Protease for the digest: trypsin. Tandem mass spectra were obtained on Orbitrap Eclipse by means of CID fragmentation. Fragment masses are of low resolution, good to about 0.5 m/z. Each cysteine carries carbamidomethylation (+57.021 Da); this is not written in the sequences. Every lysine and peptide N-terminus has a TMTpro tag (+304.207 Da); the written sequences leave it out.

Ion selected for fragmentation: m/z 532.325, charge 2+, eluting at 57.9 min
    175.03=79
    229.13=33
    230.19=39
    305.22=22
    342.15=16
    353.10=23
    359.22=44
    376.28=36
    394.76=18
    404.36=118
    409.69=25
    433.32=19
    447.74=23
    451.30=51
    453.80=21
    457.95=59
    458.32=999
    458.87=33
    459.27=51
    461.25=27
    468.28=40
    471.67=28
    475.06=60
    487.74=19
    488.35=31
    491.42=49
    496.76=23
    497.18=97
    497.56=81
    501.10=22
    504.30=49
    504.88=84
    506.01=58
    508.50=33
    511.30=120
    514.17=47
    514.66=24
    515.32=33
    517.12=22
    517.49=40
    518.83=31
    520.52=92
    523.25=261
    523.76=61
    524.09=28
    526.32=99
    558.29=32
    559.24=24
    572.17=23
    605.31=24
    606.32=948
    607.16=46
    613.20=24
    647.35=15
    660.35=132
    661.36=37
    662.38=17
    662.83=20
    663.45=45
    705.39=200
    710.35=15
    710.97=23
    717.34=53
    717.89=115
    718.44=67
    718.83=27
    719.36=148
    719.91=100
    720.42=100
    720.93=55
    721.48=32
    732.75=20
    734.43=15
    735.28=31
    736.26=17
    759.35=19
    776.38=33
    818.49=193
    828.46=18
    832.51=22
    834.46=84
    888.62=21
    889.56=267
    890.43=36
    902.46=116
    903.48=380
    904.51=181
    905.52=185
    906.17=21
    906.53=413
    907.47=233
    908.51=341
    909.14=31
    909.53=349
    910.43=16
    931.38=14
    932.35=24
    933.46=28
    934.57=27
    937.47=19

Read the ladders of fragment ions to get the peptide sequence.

The precursor has m/z 532.325 and charge 2+, which gives a neutral mass of 1062.635 Da.

From a start of water plus a proton (19.018), the y ions read from the C-terminal end:
y1 175.03: +156.01 = R
y3 359.22: +184.19 = perhaps A + L/I, or P + S (order unknown)
y4 458.32: +99.10 = V
y6 660.35: +202.03 = perhaps A + M, or D + S, or T + T (order unknown)
The gap from the last y ion to the whole peptide (MH+) is 403.29, which corresponds to V with the terminal +304.21

From the N-terminus, the b series, with one proton (1.007) as its origin:
b1 404.36: +403.35 = V with the terminal +304.21
b2 491.42: +87.06 = S
b3 606.32: +114.90 = D
b4 705.39: +99.07 = V
b5 818.49: +113.10 = L/I
b6 889.56: +71.07 = A
From the final b ion to the whole peptide (MH+ minus water): 156.07 = R

Answer: the peptide is VSDVLAR, with calculated mass 1062.636 Da. These steps cannot tell L from I.

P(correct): 0.99
Ions assigned: y1+ 175.03, y2-NH3+ 229.13, y3+ 359.22, a1+ 376.28, b1+ 404.36, y4+ 458.32, b2+ 491.42, parent-H2O++ 523.25, b3+ 606.32, b3+ isotope 607.16, y6+ 660.35, y6+ isotope 661.36, b4+ 705.39, b5+ 818.49, b6+ 889.56, b6+ isotope 890.43